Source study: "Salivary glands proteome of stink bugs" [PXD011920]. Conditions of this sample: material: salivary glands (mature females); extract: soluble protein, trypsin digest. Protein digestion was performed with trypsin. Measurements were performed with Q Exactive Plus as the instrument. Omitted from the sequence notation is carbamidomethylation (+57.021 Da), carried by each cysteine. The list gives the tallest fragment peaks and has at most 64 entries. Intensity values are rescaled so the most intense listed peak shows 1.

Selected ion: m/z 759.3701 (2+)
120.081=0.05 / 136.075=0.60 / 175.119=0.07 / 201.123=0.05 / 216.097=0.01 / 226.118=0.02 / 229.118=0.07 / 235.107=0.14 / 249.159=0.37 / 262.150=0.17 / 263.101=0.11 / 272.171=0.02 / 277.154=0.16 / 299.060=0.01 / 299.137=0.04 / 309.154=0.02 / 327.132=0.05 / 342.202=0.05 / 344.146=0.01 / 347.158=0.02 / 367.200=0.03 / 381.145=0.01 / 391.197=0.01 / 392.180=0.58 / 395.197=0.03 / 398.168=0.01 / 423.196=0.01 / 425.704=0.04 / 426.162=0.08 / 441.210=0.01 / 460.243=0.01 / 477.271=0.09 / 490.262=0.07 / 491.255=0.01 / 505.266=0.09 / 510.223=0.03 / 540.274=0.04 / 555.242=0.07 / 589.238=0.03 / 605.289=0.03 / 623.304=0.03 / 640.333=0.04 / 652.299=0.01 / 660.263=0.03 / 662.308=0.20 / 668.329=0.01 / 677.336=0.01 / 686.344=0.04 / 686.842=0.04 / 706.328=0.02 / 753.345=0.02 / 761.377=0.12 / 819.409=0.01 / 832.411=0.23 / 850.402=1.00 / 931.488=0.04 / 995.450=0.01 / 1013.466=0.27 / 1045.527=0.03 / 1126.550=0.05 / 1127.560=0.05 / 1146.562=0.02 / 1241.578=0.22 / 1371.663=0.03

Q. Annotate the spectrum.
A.
175.119,y1+ +R
262.150,y2+ +S
652.299,y5+ +FQD
753.345,y6+ +T
850.402,y7+ +P
425.704,y7++
1013.466,y8+ +Y
1126.550,y9+ +L
1241.578,y10+ +D
277.154,b2+ +YI
392.180,b3+ +D
505.266,b4+ +L
668.329,b5+ +Y
995.450,y8-H2O+
249.159,a2+
477.271,a4+
640.333,a5+
201.123,internal-ID-CO
229.118,internal-ID
342.202,internal-IDL
120.081,imm(F)
136.075,imm(Y)
1127.560,y9+ isotope

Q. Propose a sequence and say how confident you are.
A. YIDLYPTFQDSR (very strong)
Probable second peptide in the scan: DFYYAMNPGATNVAVGDVSER, 3+, precursor 759.35. Ions: b2+ 263.101, b3+ 426.162, y4+ 490.262, y5+ 605.289, b5+ 660.263, y6+ 662.308, y7+ 761.377, y8+ 832.411, y9+ 931.488, y10+ 1045.527